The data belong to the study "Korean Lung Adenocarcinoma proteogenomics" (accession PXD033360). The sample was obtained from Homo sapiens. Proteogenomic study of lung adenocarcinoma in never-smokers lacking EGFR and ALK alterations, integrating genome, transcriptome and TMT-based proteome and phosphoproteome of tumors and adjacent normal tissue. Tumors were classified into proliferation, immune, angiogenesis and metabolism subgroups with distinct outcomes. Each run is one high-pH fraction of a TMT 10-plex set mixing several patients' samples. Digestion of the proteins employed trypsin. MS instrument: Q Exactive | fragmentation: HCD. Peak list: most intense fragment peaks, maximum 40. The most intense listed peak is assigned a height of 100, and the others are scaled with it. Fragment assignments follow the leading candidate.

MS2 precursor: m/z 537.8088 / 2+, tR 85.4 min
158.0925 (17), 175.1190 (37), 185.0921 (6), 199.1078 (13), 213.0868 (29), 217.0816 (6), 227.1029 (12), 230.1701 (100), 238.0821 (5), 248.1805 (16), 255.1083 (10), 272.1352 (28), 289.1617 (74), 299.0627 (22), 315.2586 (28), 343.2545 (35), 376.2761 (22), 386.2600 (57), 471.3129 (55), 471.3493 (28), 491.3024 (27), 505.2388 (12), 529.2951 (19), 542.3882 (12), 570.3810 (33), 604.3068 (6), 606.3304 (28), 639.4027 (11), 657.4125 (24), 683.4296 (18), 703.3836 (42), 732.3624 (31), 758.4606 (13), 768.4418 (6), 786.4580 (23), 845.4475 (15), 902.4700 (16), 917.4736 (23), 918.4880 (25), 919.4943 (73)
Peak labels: y1 at 175.1190; y2 at 289.1617; y4 at 505.2388; y5 at 604.3068; y6 at 732.3624; b1 at 343.2545; b2 at 471.3129; b3 at 570.3810; b4 at 657.4125; b5 at 786.4580; y1-17 at 158.0925; y2-17 at 272.1352; b4-18 at 639.4027; b5-18 at 768.4418; a1 at 315.2586; a3 at 542.3882; a5 at 758.4606; parent-17^2 at 529.2951; int. SE at 217.0816; tag ion at 230.1701
Proposed sequence: (tmt)-IQVSENR (confident, 99%)
Molecular formula: C42[13C]4H80N13[15N]O15; Calculated monoisotopic mass: 1073.6032 Da; Matched intensity: 54%; Cleavages seen: 6 of 6; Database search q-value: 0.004; Protein: EGF-containing fibulin-like extracellular matrix protein 2 (EFEMP2, O95967); Residues: 320-326; Protein's organism: Homo sapiens; Precursor neutral mass: 1073.603 Da